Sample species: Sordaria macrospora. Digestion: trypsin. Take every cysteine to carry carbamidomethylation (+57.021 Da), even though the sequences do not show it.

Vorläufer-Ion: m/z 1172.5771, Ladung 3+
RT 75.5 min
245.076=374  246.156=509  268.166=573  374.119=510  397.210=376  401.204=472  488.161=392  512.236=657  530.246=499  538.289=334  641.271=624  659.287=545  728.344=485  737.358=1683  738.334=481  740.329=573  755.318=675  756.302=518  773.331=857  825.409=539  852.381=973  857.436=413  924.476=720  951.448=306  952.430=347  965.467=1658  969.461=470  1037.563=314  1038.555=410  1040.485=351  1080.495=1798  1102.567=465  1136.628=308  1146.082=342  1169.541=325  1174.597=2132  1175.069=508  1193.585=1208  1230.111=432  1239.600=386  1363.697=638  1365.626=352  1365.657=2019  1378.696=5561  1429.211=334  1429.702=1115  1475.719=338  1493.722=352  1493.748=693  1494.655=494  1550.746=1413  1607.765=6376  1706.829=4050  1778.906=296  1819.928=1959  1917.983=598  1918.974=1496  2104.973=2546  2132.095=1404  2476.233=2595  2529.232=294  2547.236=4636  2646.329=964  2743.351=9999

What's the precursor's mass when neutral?
Mass (neutral) 3514.709 Da, computed as (m/z − 1.00728) × 3.

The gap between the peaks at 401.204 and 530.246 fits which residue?
The separation is 129.042, consistent with glutamate (E) at residue mass 129.043.

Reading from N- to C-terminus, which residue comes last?
Residue: arginine (R).

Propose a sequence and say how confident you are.
ATIDEENPVAEGSAGGVVIVGGN(deam)GKIDIDNTFEAR 98%

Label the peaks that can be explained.
245.076 int. DE, 246.156 y2+, 268.166 b3-H2O+, 374.119 int. DEE, 397.210 int. PVAE, 401.204 b4+, 488.161 int. DEEN, 512.236 b5-H2O+, 530.246 b5+, 641.271 b6-H2O+, 659.287 b6+, 737.358 y6+, 755.318 b7-H2O+, 756.302 b7-NH3+, 773.331 b7+, 852.381 y7+, 951.448 b9-H2O+, 952.430 b9-NH3+, 965.467 y8+, 969.461 b9+, 1040.485 b10+, 1080.495 y9+, 1169.541 b11+, 1193.585 y10+, 1230.111 y25-NH3++, 1363.697 y28-NH3++, 1378.696 y12+, 1429.211 y29++, 1475.719 y13-H2O+, 1493.722 y13+, 1493.748 y30++, 1550.746 y14+, 1607.765 y15+, 1706.829 y16+, 1819.928 y17+, 1918.974 y18+, 2132.095 y21+, 2476.233 y25+, 2529.232 y26-H2O+, 2547.236 y26+, 2646.329 y27+

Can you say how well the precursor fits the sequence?
Using the theoretical m/z of 1172.5761, one obtains an error of +0.9 ppm.

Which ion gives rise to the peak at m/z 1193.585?
The signal at m/z 1193.585 corresponds to y10+, namely the last 10 residues (IDIDNTFEAR), charge 1+.

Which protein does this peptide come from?
Vacuolar ATP synthase subunit E (SMACR_05215, A0A8S8ZQT9), residues 169 to 203.

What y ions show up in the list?
y2, y6, y7, y8, y9, y10, y12, y13, y14, y15, y16, y17, y18, y21, y25, y26, y27, y29 and y30.